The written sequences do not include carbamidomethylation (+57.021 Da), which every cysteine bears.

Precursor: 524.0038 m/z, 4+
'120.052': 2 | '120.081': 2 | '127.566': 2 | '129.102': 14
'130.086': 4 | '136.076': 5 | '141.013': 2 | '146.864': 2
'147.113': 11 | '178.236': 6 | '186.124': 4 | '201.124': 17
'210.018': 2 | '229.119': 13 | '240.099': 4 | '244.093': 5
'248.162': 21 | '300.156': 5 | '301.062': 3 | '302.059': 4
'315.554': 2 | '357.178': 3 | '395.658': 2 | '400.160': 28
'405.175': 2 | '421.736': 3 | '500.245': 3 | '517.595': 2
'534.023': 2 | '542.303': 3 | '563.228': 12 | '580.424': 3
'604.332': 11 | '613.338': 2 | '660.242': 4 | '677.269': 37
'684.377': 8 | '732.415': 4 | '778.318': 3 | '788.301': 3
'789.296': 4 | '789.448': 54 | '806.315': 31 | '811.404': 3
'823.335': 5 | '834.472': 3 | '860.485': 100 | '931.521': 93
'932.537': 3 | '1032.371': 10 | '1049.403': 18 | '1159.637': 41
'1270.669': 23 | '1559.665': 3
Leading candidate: DFHYNEQDLAAGKNEITK (confidence 0.99)
Mods: none
Chemical formula: C91H137N25O32
From protein: V-type proton ATPase subunit C (LOC113503154, A0A7E5WKY2)
Residues: 249-266
Organism: Trichoplusia ni
Precursor neutral mass: 2091.986 Da
Annotation:
860.485  y8
931.521  y9
789.448  y7
1159.637  y11
677.269  b5
806.315  b6
400.160  b3
1270.669  y12-NH3
248.162  y2
1049.403  b8
201.124  internal DL-CO
129.102  y1-H2O
229.119  internal DL
563.228  b4
147.113  y1
604.332  y5
1032.371  b8-NH3
244.093  internal NE
300.156  internal DLA
136.076  imm Y
186.124  internal GK
130.086  y1-NH3
660.242  b5-NH3
732.415  y6
789.296  b6-NH3
778.318  a6
788.301  b6-H2O
357.178  internal QDL
421.736  y8-H2O++
120.081  imm F

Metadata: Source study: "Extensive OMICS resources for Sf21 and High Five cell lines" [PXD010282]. Species in the dataset: Spodoptera frugiperda and Trichoplusia ni. Experimental condition: strain: High Five; material: cells; extract: tryptic peptides, high pH reversed-phase prefractionated; method: MaxQuant Andromeda peak list, HCD FTMS. Proteins were digested with trypsin. Charge deconvolution was applied to those fragments whose charge was readable.